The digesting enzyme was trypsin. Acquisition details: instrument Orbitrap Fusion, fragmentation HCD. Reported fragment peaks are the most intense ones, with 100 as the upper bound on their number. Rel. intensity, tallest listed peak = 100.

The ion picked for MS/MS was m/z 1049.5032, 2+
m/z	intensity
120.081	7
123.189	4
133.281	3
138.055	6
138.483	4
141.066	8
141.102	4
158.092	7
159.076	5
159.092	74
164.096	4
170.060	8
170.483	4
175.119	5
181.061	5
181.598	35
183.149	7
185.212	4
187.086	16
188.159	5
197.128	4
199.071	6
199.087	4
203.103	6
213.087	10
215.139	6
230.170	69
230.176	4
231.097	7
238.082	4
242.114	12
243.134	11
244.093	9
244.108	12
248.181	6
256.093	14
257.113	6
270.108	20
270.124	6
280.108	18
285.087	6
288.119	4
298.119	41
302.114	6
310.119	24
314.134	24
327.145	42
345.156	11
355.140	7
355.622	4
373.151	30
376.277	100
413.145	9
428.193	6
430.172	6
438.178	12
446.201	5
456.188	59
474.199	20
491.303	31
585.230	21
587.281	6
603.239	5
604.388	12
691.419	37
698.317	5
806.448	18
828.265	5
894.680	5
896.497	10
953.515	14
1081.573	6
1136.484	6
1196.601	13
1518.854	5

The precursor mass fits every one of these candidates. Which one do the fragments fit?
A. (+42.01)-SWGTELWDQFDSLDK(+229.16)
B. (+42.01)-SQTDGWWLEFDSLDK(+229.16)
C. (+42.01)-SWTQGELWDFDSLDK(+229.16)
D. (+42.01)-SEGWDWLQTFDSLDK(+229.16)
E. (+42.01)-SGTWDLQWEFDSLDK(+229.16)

Answer: A, (+42.01)-SWGTELWDQFDSLDK(+229.16).

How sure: 99%
Peak labels: 120.081 [immonium F] | 141.066 [internal GT-H2O] | 159.076 [internal GT] | 159.092 [immonium W] | 203.103 [internal TE-CO] | 213.087 [internal TE-H2O] | 215.139 [internal EL-CO] | 230.170 [whole tag] | 231.097 [internal TE] | 243.134 [internal EL] | 244.093 [internal DQ] | 244.108 [internal WG] | 270.108 [internal GTE-H2O] | 288.119 [internal GTE] | 298.119 [b_2-H2O] | 302.114 [internal WD] | 345.156 [a_3] | 355.140 [b_3-H2O] | 373.151 [b_3] | 376.277 [y_1] | 430.172 [internal WDQ] | 446.201 [a_4] | 456.188 [b_4-H2O] | 474.199 [b_4] | 491.303 [y_2] | 585.230 [b_5-H2O] | 603.239 [b_5] | 604.388 [y_3] | 691.419 [y_4] | 698.317 [b_6-H2O] | 806.448 [y_5] | 953.515 [y_6] | 1081.573 [y_7] | 1196.601 [y_8]